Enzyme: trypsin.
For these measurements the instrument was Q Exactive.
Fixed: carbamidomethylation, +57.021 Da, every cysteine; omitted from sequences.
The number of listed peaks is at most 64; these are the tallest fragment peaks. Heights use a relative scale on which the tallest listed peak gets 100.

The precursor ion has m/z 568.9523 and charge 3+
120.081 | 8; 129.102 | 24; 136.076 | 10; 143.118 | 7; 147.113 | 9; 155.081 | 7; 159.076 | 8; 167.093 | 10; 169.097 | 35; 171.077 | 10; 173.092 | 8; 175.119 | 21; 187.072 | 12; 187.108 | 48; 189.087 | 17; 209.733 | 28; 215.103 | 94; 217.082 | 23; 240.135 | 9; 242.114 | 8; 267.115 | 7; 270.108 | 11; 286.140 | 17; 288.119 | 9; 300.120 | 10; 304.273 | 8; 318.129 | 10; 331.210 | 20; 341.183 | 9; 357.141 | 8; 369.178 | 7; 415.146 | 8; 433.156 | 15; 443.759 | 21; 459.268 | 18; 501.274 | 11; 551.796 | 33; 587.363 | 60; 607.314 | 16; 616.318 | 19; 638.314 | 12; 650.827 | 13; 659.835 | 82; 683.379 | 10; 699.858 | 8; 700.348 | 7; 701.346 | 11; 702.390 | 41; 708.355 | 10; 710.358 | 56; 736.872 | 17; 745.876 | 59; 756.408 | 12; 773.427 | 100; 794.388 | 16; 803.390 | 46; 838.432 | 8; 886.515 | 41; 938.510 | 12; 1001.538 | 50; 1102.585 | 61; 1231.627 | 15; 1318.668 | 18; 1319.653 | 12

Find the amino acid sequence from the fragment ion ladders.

Precursor (3+) at m/z 568.9523: neutral mass 1703.835 Da.

Here is the y series, read from the C-terminus and starting from water plus a proton (19.018):
y1 175.119: +156.101 = R
y? 331.210: +156.091 = a gap (could be R, or G + V, in either order)
y? 459.268: +128.058 = Q
y? 587.363: +128.095 = K
y? 702.390: +115.027 = D
y? 773.427: +71.037 = A
y? 886.515: +113.088 = L/I
y? 1001.538: +115.023 = D
y? 1102.585: +101.047 = T
y? 1231.627: +129.042 = E
y? 1318.668: +87.041 = S
Between the last y ion and the whole peptide (MH+): 386.17 = an unassigned stretch

Stepping through the b ions from the N-terminus, beginning from a proton (1.007):
b2 215.103: +214.096 = a gap (could be D + V, in either order)
b3 286.140: +71.037 = A

b 286.140 plus y 1318.668 differs from the neutral mass plus two protons by 101.04 = T

The steps fix [214.096 Da]ATSETDLADKQ[156.091 Da]R, where a mass stands for residues that they leave open. Read L as L or I.

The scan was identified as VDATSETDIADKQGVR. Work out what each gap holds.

- VD: calculated 214.095, observed 214.096
- GV: calculated 156.090, observed 156.091
Calculated mass 1703.833 Da; observed 1703.835 Da.

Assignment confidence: 99%
Ions assigned: 175.119 -> y1, 331.210 -> y3, 459.268 -> y4, 587.363 -> y5, 702.390 -> y6, 773.427 -> y7, 886.515 -> y8, 443.759 -> y8++, 1001.538 -> y9, 501.274 -> y9++, 1102.585 -> y10, 551.796 -> y10++, 1231.627 -> y11, 616.318 -> y11++, 1318.668 -> y12, 659.835 -> y12++, 710.358 -> y13++, 745.876 -> y14++, 803.390 -> y15++, 215.103 -> b2, 286.140 -> b3, 607.314 -> y11-H2O++, 650.827 -> y12-H2O++, 701.346 -> y13-H2O++, 736.872 -> y14-H2O++, 794.388 -> y15-H2O++, 369.178 -> b4-H2O, 187.108 -> a2, 155.081 -> int. AT-H2O, 159.076 -> int. DA-CO, 171.077 -> int. TS-H2O, 173.092 -> int. AT, 187.072 -> int. DA, 189.087 -> int. TS, 217.082 -> int. SE, 270.108 -> int. DAT-H2O, 288.119 -> int. DAT, 300.120 -> int. TSE-H2O, 318.129 -> int. TSE, 433.156 -> int. SETD